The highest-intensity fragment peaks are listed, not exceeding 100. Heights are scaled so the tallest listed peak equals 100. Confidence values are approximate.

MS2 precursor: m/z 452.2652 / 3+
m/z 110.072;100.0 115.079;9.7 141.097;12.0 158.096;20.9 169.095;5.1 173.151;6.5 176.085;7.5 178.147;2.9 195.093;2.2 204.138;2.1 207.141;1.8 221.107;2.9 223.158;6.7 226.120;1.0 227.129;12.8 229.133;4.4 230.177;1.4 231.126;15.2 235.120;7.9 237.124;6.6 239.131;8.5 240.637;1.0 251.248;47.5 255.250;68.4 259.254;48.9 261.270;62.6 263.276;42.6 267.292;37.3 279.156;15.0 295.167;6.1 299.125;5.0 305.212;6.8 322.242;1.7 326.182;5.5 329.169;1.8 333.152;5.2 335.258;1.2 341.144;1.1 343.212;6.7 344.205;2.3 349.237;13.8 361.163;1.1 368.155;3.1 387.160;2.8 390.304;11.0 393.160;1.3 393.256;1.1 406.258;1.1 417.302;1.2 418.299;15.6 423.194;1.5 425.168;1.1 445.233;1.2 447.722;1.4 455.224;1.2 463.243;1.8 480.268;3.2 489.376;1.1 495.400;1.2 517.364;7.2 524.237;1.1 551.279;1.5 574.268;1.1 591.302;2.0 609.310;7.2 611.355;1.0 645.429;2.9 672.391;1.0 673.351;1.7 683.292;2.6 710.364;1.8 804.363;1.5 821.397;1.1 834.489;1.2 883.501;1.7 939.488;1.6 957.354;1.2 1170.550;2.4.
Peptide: (tmtpro)-IVQTEHPAR
Assignment confidence: confident
Runners-up: none
Modified residues: a TMTpro tag on the N-terminus; Formula: C53[13C]7H100N16[15N]2O17; Theoretical neutral mass: 1353.7689 Da; Bond coverage: 6 of 8; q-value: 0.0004; Residues whose order the peaks leave open: P7-R9
Peak labels: imm. H = 110.07, y2-NH3 = 229.13, y4^2 = 240.64, cleaved tag = 305.21, y3-NH3 = 326.18, y3 = 343.21, TEH internal = 368.16, a1 = 390.30, b1 = 418.30, y4-NH3 = 463.24, y4 = 480.27, a2 = 489.38, b2 = 517.36, y5-H2O = 591.30, y5 = 609.31, b3 = 645.43, y6 = 710.36, y7-NH3 = 821.40

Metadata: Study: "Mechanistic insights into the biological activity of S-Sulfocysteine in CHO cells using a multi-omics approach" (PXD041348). Sample: Cricetulus griseus. The sample: run type: fraction series; strain: CHO-K1 GS; material: cells; extract: tryptic peptides, high pH reversed-phase fraction; fraction: fraction 2. Cleavage enzyme: trypsin. Spectrometer: timsTOF Pro.